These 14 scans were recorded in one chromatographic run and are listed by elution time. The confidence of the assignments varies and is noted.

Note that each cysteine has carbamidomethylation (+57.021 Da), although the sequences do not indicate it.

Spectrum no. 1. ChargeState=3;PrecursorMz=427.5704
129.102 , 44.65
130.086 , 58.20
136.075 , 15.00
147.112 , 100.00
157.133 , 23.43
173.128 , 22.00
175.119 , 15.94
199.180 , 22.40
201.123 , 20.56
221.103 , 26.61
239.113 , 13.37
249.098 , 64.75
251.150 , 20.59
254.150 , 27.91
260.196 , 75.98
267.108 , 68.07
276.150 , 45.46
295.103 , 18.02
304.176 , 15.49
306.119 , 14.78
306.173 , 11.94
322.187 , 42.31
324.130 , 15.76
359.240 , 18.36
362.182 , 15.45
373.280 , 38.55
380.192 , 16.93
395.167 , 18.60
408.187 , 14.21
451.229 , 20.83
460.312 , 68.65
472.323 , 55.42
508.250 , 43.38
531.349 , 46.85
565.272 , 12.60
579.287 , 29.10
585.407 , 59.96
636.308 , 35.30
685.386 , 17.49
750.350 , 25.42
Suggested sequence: AIHEGAGNASLIK
Posterior probability: 99%
Order taken from the database: A1-H3
Ions assigned: [(129.102, "y1-H2O"), (130.086, "y1-NH3"), (147.112, "y1"), (157.133, "a2"), (173.128, "SL-CO internal"), (201.123, "SL internal"), (239.113, "HE-CO internal"), (249.098, "HE-H2O internal"), (251.150, "IH internal"), (260.196, "y2"), (267.108, "HE internal"), (304.176, "b3-H2O"), (306.119, "HEG-H2O internal"), (322.187, "b3"), (324.130, "HEG internal"), (362.182, "IHE-H2O internal"), (373.280, "y3"), (380.192, "IHE internal"), (395.167, "HEGA internal"), (451.229, "b4"), (460.312, "y4"), (508.250, "b5"), (531.349, "y5"), (579.287, "b6"), (636.308, "b7"), (685.386, "y7-NH3"), (750.350, "b8")]

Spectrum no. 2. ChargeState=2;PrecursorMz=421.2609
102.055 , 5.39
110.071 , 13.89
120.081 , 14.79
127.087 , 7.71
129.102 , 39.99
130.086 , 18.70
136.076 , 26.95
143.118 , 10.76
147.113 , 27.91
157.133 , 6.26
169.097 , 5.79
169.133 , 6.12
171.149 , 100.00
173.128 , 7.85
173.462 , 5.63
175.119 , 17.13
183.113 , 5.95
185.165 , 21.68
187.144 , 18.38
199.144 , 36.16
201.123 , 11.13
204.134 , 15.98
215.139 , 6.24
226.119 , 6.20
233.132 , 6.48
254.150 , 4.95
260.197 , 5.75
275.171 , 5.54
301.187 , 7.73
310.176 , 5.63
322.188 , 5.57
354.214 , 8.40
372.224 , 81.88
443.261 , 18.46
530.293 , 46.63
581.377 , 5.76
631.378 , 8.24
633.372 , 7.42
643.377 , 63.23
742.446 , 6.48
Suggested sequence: VVISAPAGK
Posterior probability: 99%
Order taken from the database: none
Ions assigned: [(129.102, "y1-H2O"), (130.086, "y1-NH3"), (147.113, "y1"), (169.097, "AP internal"), (171.149, "a2"), (173.128, "IS-CO internal"), (183.113, "IS-H2O internal"), (199.144, "b2"), (201.123, "IS internal"), (204.134, "y2"), (226.119, "PAG internal"), (275.171, "y3"), (322.188, "y7(2+)"), (354.214, "y4-H2O"), (372.224, "y4"), (443.261, "y5"), (530.293, "y6"), (643.377, "y7"), (742.446, "y8")]

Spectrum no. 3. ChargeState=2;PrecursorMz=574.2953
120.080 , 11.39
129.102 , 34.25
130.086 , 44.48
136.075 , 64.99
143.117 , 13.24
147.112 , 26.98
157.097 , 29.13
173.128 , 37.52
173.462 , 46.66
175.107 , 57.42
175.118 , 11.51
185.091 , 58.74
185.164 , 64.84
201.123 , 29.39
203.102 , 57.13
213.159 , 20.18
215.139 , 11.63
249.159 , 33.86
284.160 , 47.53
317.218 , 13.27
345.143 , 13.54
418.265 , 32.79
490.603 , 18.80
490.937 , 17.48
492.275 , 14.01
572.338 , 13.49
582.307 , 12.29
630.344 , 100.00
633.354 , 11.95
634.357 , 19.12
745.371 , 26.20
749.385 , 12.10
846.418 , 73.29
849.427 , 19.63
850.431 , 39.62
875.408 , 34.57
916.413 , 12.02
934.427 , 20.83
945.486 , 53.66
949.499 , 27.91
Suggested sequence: TTVTDPDTGLK
Posterior probability: 99%
Order taken from the database: P6-D7, G9-L10
Ions assigned: [(129.102, "y1-H2O"), (130.086, "y1-NH3"), (147.112, "y1"), (173.128, "TV-CO internal"), (175.107, "a2"), (185.091, "b2-H2O"), (201.123, "TV internal"), (203.102, "b2"), (284.160, "b3-H2O"), (317.218, "y3"), (418.265, "y4"), (630.344, "y6"), (745.371, "y7"), (846.418, "y8"), (945.486, "y9")]

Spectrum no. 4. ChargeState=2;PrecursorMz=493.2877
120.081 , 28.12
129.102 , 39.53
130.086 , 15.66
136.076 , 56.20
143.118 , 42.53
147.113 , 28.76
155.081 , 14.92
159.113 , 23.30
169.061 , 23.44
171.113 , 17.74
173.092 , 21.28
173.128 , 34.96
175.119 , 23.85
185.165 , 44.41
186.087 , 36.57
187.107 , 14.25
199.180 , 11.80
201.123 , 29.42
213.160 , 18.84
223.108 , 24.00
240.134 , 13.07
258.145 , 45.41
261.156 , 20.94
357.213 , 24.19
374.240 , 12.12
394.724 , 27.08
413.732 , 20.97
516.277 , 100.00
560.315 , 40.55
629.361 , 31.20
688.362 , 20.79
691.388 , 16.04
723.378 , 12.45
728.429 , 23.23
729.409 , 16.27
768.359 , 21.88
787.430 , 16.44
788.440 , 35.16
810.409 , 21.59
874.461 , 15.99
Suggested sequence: SGIVLPGQSK
Posterior probability: 90%
Order taken from the database: S1-I3, P6-S9
Ions assigned: [(129.102, "y1-H2O"), (130.086, "y1-NH3"), (147.113, "y1"), (240.134, "b3-H2O"), (258.145, "b3"), (357.213, "b4"), (516.277, "y5"), (629.361, "y6"), (728.429, "y7")]

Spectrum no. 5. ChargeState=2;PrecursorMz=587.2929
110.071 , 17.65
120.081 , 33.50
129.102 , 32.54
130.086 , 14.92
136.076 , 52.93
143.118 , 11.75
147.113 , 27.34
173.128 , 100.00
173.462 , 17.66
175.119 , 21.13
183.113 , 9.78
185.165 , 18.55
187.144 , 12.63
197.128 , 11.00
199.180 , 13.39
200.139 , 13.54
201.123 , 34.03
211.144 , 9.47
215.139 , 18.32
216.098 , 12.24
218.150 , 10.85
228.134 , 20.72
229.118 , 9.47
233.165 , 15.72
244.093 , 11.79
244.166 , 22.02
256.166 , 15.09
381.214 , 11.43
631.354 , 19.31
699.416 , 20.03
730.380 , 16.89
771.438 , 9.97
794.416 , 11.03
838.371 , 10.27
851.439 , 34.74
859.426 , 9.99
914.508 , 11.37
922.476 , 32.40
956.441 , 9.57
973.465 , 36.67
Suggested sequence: SLNETTFYAK
Posterior probability: 99%
Order taken from the database: S1-L2, T5-F7
Ions assigned: [(120.081, "Imm-F"), (129.102, "y1-H2O"), (130.086, "y1-NH3"), (136.076, "Imm-Y"), (147.113, "y1"), (173.128, "a2"), (183.113, "b2-H2O"), (200.139, "y2-H2O"), (201.123, "b2"), (216.098, "NE-CO internal"), (218.150, "y2"), (228.134, "LN internal"), (244.093, "NE internal"), (381.214, "y3"), (730.380, "y6"), (859.426, "y7"), (956.441, "b8"), (973.465, "y8")]

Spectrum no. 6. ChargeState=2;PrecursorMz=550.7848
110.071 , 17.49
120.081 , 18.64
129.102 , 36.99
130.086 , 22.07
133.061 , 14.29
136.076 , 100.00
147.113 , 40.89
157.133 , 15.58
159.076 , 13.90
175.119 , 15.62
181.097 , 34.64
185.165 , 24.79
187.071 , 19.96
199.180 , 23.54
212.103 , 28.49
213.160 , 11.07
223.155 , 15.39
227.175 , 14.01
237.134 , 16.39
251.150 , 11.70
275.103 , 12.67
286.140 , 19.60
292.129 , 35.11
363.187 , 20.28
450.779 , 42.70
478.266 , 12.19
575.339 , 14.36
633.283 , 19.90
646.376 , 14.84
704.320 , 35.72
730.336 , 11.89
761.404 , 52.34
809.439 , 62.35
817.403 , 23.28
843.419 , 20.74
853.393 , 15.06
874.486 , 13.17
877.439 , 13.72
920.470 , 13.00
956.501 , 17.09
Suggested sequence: YQYALVTDK
Posterior probability: 99%
Order taken from the database: Y1-Q2, L5-V6, T7-D8
Ions assigned: [(129.102, "y1-H2O"), (130.086, "y1-NH3"), (136.076, "Imm-Y"), (147.113, "y1"), (275.103, "b2-NH3"), (292.129, "b2"), (363.187, "y3"), (575.339, "y5"), (646.376, "y6"), (809.439, "y7"), (920.470, "y8-NH3")]

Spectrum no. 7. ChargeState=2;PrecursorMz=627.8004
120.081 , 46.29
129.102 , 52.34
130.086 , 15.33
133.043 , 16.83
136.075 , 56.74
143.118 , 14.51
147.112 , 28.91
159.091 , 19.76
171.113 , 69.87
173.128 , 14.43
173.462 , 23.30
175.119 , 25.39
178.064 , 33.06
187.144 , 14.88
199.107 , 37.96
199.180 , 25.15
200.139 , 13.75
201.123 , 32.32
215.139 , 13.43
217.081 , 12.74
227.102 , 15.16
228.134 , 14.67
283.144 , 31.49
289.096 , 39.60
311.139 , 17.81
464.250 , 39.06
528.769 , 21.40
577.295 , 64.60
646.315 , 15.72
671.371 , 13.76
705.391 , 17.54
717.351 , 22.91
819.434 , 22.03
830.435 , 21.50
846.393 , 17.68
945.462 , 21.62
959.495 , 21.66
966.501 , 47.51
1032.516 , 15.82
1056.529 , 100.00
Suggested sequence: CQFNGAIGPYK
Posterior probability: 99%
Order taken from the database: C1-Q2, G5-I7, G8-Y10
Ions assigned: [(120.081, "Imm-F"), (129.102, "y1-H2O"), (130.086, "y1-NH3"), (133.043, "a1"), (136.075, "Imm-Y"), (147.112, "y1"), (289.096, "b2"), (464.250, "y4"), (705.391, "y7"), (819.434, "y8"), (966.501, "y9")]

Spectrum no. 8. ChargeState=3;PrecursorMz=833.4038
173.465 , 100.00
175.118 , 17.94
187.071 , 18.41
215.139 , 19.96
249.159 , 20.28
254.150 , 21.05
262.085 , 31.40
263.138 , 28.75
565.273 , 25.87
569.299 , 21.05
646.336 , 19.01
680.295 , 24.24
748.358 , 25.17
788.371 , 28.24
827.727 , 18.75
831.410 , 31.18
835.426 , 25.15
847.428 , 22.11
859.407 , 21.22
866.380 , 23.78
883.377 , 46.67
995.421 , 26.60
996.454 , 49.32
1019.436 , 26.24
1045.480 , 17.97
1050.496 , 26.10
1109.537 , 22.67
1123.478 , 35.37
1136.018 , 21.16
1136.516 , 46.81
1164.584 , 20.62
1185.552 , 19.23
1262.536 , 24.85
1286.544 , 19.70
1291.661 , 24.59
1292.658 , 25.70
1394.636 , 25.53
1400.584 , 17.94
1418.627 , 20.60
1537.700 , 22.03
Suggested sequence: EVKDISGLTHGVGWCAPQQGACK
Posterior probability: 90%
Order taken from the database: E1-H10, G13-W14, P17-K23
Ions assigned: [(569.299, "b11(2+)"), (788.371, "y7"), (827.727, "precursor-NH3(3+)"), (859.407, "y8"), (1019.436, "y9"), (1262.536, "y11"), (1418.627, "y13")]

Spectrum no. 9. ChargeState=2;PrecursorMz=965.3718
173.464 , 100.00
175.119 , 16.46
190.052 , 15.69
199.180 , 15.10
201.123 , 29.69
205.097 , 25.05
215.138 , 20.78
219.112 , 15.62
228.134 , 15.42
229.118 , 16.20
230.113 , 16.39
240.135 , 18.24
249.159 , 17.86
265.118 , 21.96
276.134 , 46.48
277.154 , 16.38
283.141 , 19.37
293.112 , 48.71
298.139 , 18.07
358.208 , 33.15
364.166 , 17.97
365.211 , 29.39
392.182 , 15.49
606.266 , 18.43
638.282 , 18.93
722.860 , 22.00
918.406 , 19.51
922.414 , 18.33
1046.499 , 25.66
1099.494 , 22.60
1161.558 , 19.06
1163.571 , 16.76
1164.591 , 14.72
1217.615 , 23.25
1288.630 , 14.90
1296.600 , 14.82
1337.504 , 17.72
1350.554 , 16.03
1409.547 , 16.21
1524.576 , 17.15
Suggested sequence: FGAMDAEDDEGWACEAR
Posterior probability: 90%
Order taken from the database: F1-G2, M4-A6, E7-W12, A13-A16
Ions assigned: [(175.119, "y1"), (205.097, "b2"), (276.134, "b3"), (606.266, "y5"), (1337.504, "y11")]

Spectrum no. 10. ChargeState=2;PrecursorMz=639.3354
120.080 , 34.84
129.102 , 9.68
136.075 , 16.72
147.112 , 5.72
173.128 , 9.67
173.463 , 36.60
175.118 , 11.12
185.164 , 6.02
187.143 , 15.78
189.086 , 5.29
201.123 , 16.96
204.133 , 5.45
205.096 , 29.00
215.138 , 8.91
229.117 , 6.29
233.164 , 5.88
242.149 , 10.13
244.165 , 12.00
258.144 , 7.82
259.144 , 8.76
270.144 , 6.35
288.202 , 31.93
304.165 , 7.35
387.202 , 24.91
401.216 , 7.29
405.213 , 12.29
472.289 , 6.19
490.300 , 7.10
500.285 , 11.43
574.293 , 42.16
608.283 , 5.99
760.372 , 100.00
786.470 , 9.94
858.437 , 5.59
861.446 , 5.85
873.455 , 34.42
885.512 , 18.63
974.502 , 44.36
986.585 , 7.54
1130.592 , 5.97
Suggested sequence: FGVTIWGNDLR
Posterior probability: 99%
Order taken from the database: G7-D9
Ions assigned: [(120.080, "Imm-F"), (173.128, "VT-CO internal"), (175.118, "y1"), (187.143, "TI-CO internal"), (201.123, "VT internal"), (205.096, "b2"), (215.138, "TI internal"), (229.117, "DL internal"), (258.144, "GVT internal"), (288.202, "y2"), (304.165, "b3"), (387.202, "b4-H2O"), (401.216, "TIW internal"), (405.213, "b4"), (500.285, "b5-H2O"), (574.293, "y5"), (760.372, "y6"), (873.455, "y7"), (974.502, "y8"), (1130.592, "y10")]

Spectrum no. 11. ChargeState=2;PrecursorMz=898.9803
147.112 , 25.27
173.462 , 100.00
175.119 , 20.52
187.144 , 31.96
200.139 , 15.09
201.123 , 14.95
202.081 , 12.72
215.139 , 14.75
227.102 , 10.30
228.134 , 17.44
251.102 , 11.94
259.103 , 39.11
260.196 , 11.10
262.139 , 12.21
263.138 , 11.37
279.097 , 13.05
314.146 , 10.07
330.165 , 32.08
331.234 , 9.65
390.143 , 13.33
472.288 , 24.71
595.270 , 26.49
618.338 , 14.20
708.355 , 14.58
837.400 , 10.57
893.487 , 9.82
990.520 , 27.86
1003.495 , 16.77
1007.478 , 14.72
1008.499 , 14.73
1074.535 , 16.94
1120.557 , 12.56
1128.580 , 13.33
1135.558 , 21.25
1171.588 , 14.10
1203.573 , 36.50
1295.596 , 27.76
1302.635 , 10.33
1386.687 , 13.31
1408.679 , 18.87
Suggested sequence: NLDTLLHPQFDATALK
Posterior probability: 90%
Order taken from the database: N1-L2, D3-H7, P8-F10, D11-T13
Ions assigned: [(147.112, "y1"), (200.139, "a2"), (228.134, "b2"), (260.196, "y2"), (331.234, "y3"), (618.338, "y6"), (990.520, "y9")]

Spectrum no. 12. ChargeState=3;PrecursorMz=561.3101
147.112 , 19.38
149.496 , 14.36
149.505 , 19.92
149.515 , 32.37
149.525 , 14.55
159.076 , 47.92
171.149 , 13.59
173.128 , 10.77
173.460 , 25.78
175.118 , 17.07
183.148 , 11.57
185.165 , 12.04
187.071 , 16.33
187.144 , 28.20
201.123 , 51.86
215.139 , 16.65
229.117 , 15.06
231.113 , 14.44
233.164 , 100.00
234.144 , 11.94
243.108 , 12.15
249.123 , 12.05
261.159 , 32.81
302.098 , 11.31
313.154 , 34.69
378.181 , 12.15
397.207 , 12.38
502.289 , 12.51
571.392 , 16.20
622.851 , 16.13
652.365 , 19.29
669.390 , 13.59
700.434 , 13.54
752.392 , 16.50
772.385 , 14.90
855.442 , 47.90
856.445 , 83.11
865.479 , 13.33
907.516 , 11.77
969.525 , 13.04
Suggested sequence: KAIIENLQDFLYSK
Posterior probability: 90%
Order taken from the database: K1-N6, L7-Q8, D9-L11
Ions assigned: [(147.112, "y1"), (234.144, "y2"), (378.181, "y6-NH3(2+)"), (397.207, "y3"), (652.365, "b6-NH3"), (669.390, "b6"), (772.385, "y6")]

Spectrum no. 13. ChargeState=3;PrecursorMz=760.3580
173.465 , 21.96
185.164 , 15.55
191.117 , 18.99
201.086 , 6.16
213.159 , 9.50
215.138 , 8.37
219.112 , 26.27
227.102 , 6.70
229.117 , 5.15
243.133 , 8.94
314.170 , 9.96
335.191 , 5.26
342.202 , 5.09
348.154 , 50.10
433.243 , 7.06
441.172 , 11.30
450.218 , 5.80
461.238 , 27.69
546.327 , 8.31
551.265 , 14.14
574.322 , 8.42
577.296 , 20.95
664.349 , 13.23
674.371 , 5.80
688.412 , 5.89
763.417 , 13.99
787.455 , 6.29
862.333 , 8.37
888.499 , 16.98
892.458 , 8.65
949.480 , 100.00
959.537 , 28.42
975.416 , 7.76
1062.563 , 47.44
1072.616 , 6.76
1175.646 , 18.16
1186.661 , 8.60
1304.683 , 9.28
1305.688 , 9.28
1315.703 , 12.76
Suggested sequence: EGSNAWYTHTAEELLPEGFK
Posterior probability: 60%
Competing matches: something unlisted - 40%
Ions assigned: [(441.172, "b5-H2O"), (577.296, "y5")]

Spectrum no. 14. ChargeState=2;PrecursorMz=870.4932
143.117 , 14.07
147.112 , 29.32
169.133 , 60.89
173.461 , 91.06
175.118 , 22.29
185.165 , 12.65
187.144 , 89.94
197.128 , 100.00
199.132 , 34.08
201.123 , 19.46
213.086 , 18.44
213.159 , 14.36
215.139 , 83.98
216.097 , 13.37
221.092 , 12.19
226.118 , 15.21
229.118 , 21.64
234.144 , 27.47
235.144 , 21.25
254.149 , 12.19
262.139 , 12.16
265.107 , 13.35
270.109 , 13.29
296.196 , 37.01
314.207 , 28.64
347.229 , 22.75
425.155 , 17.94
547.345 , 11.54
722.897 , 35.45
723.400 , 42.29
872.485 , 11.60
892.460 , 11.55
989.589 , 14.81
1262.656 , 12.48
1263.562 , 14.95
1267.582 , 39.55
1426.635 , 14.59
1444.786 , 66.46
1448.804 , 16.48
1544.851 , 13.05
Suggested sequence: VPVPDGSVTELVSILSK
Posterior probability: 90%
Order taken from the database: V1-P2, P4-V8, T9-V12, S13-I14
Ions assigned: [(147.112, "y1"), (169.133, "a2"), (197.128, "b2"), (234.144, "y2"), (270.109, "PDG internal"), (296.196, "b3"), (314.207, "SIL internal"), (347.229, "y3"), (547.345, "y5"), (722.897, "y14(2+)"), (723.400, "y14(2+) 13C"), (989.589, "y9"), (1262.656, "b13-H2O"), (1444.786, "y14")]

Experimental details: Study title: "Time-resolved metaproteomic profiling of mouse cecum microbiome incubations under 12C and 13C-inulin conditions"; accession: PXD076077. Enzyme used for proteolysis: trypsin. Instrument and fragmentation method: Orbitrap Fusion, HCD.